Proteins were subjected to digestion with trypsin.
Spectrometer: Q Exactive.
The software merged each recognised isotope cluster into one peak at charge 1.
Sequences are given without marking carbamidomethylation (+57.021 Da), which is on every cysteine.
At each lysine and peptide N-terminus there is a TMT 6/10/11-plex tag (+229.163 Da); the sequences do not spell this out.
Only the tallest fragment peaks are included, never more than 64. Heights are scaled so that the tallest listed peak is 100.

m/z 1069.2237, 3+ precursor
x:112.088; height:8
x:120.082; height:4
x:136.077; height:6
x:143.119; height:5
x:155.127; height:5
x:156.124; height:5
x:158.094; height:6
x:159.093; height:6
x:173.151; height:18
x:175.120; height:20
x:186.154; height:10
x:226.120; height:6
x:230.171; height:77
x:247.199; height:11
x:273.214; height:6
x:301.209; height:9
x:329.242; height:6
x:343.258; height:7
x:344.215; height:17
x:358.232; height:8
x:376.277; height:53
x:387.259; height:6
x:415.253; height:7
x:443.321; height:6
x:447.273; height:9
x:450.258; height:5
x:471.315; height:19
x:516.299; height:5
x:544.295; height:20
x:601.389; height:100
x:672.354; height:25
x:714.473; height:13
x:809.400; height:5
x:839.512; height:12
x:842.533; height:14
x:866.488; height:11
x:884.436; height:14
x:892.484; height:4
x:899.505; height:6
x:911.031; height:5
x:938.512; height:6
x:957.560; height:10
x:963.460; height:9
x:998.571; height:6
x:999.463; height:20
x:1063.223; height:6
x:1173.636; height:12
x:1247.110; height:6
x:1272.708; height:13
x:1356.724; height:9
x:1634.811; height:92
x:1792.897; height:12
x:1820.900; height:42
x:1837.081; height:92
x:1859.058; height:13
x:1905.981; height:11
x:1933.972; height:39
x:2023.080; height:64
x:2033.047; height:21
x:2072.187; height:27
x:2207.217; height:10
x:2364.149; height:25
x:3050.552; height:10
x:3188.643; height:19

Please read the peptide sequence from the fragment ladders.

Precursor (3+) at m/z 1069.2237: neutral mass 3204.649 Da.

y ladder from the C-terminus, baseline water + proton = 19.018:
y1 376.277: +357.259 = K(+229.16)
y3 601.389: +225.112 = possibly P + Q (order not shown)
y4 714.473: +113.084 = L/I
y5 842.533: +128.060 = Q
y6 957.560: +115.027 = D
y8 1173.636: +216.076 = possibly D + T, or E + S (order not shown)
y9 1272.708: +99.072 = V
y 2207.217: +934.509 = an unread stretch
How far from the last y ion to MH+? 998.44 = an unread stretch

Start at 1.007 (a proton) and follow the b series from the N-terminus:
b1 344.215: +343.208 = N with the terminal +229.16
b2 415.253: +71.038 = A
b3 544.295: +129.042 = E
b4 672.354: +128.059 = Q
b6 884.436: +212.082 = possibly D + P (order not shown)
b7 999.463: +115.027 = D
b8 1356.724: +357.261 = K(+229.16)
b10 1634.811: +278.087 = possibly D + Y, or M + M(+15.99) (order not shown)
b11 1820.900: +186.089 = W
b12 1933.972: +113.072 = L/I
b13 2033.047: +99.075 = V
b 2364.149: +331.102 = an unread stretch

Reading, N- to C-terminus: NAEQ[212.082 Da]DK[278.087 Da]WLV[216.076 Da]DQL[225.112 Da]K (unresolved stretches are given as masses). Leu and Ile weigh the same, so both are written L.

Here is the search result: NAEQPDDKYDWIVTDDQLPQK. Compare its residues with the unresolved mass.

Gap 212.082 -> PD (212.080)
Gap 278.087 -> YD (278.090)
Gap 216.076 -> TD (216.075)
Gap 225.112 -> PQ (225.111)
Peptide mass: 3204.655 Da (calculated).

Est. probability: 99%
Annotation:
| m/z | ion |
|---|---|
| 376.277 | y1+ |
| 601.389 | y3+ |
| 714.473 | y4+ |
| 842.533 | y5+ |
| 957.560 | y6+ |
| 1173.636 | y8+ |
| 1272.708 | y9+ |
| 2207.217 | y14+ |
| 344.215 | b1+ |
| 415.253 | b2+ |
| 544.295 | b3+ |
| 672.354 | b4+ |
| 884.436 | b6+ |
| 999.463 | b7+ |
| 1356.724 | b8+ |
| 1634.811 | b10+ |
| 1820.900 | b11+ |
| 1933.972 | b12+ |
| 2033.047 | b13+ |
| 2364.149 | b16+ |
| 809.400 | b10-NH3++ |
| 387.259 | a2+ |
| 516.299 | a3+ |
| 1792.897 | a11+ |
| 1905.981 | a12+ |
| 1063.223 | precursor-H2O+++ |
| 226.120 | int(QP) |
| 963.460 | int(PDDKYD) |
| 136.077 | immonium Y |
| 159.093 | immonium W |
| 230.171 | intact tag |